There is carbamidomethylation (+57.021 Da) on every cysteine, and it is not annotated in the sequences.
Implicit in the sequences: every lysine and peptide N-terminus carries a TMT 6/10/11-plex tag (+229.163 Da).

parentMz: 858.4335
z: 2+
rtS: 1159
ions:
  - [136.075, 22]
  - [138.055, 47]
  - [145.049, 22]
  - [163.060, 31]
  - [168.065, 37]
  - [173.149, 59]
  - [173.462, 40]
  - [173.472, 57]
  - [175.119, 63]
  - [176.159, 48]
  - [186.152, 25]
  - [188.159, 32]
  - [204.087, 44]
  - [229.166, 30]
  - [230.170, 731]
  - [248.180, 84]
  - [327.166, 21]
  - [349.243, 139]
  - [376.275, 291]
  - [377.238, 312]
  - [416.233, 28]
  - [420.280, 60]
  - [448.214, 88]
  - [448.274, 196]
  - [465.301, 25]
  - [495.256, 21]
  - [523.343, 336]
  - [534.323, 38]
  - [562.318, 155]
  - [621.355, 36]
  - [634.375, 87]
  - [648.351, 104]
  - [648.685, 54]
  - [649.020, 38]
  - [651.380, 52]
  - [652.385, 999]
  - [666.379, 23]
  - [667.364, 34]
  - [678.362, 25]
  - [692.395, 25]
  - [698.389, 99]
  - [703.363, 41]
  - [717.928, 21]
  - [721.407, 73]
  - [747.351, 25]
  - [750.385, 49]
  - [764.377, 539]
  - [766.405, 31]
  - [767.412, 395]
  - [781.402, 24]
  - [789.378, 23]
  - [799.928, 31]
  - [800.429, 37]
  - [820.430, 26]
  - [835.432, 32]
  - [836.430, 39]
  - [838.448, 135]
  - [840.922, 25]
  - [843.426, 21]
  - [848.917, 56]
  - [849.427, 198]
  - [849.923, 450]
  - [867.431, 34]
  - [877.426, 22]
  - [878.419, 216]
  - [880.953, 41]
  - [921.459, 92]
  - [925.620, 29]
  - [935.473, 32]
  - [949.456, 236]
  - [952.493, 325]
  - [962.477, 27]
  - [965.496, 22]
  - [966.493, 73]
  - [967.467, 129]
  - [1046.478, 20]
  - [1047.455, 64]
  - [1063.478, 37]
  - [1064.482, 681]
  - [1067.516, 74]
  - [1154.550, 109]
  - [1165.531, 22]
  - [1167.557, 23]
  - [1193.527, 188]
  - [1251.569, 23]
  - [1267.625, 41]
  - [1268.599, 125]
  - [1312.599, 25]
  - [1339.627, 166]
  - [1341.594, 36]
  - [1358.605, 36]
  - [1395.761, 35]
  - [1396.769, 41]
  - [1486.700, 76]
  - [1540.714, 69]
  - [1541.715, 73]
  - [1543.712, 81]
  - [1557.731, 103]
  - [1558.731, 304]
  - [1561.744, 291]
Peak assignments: y3 (652.39), tag ion (230.17), b8 (1064.48), b5 (764.38), precursor-17^2 (849.92), y4 (767.41), y2 (523.34), y6 (952.49), b1 (377.24), y1 (376.28), b7 (949.46), b6 (878.42), precursor-18^2 (849.43), b2 (448.27), b9 (1193.53), y10 (1339.63), b3 (562.32), a1 (349.24), y5 (838.45), y9 (1268.60), y8 (1154.55), a7 (921.46), y3-18 (634.38), y7 (1067.52), b8-17 (1047.46), a2 (420.28), y4-17 (750.39), a3 (534.32), y6-17 (935.47), b5-17 (747.35), y9-17 (1251.57), a9 (1165.53), b8-18 (1046.48)
Leading candidate: FANSDNAN[+0.9840]EFK, secure, 99%
Mods: deamidation on N8; Molecular formula: C70[13C]8H116N16[15N]2O25; Mass error: -2.5 ppm; Matched intensity: 69%; Cleavages seen: 10 of 10; Neutral mass: 1714.852 Da; Order not fixed by the main ion series: none

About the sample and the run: The sample is from Thermochaetoides thermophila. Conditions of this sample: strain: CGMCC 3.17990; material: mycelium; medium: CCM medium; time: 3 days growth; temperature: 30, 50 and 55 °C mixed in one TMT set; fraction: 6. The peptides come from proteins digested with trypsin. MS instrument: Q Exactive Plus | fragmentation: HCD.